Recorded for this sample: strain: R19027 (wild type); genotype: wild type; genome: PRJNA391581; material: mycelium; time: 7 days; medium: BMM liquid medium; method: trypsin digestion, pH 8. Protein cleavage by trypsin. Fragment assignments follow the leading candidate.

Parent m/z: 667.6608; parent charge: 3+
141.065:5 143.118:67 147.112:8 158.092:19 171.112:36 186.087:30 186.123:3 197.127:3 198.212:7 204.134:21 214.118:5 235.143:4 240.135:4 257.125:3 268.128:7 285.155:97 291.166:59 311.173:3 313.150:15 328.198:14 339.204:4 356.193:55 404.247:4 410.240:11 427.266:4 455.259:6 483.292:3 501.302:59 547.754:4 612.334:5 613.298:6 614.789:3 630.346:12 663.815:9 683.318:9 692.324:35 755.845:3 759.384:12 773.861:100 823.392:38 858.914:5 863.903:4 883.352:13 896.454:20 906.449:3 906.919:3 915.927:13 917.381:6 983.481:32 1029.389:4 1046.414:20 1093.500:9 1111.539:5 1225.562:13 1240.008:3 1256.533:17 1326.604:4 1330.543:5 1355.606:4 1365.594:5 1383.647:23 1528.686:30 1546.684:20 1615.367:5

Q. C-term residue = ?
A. Residue: lysine (K).

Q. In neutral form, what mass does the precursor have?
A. 1999.961 Da, obtained as 3 × (m/z − 1.00728).

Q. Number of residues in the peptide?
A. It contains 19 residues.

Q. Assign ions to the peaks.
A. y1 +K = 147.112, y2 +G = 204.134, y3 +S = 291.166, y4 +I = 404.247, y5 +P = 501.302, y6 +E = 630.346, y7 +E = 759.384, y8 +H = 896.454, y9 +S = 983.481, y10 +Q = 1111.539, y11 +N = 1225.562, y11²⁺ = 613.298, y12 +T = 1326.604, y12²⁺ = 663.815, y13 +G = 1383.647, y13²⁺ = 692.324, y14 +Y = 1546.684, y14²⁺ = 773.861, y15²⁺ +V = 823.392, y16²⁺ +A = 858.914, y17²⁺ +N = 915.927, b2 +AV = 171.112, b3 +N = 285.155, b4 +A = 356.193, b5 +V = 455.259, y2-H2O = 186.123, y5-H2O = 483.292, y6-H2O = 612.334, y10-NH3²⁺ = 547.754, y13-H2O²⁺ = 683.318, y14-H2O = 1528.686, y17-H2O²⁺ = 906.919, b3-NH3 = 268.128, a2 = 143.118, a4 = 328.198, a5 = 427.266, int NA-CO = 158.092, int NA = 186.087, int VN = 214.118

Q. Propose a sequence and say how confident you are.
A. AVNAVYGTNQSHEEPISGK (confident, 99%)

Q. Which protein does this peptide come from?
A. Uncharacterized protein (SMACR_05340, A0A8S8ZSR6), residues 33 to 51.

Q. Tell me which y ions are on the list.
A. y1, y2, y3, y4, y5, y6, y7, y8, y9, y10, y11, y12, y13, y14, y15, y16 and y17.

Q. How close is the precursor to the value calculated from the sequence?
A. The m/z should be 667.6606 in theory, so the error is +0.3 ppm.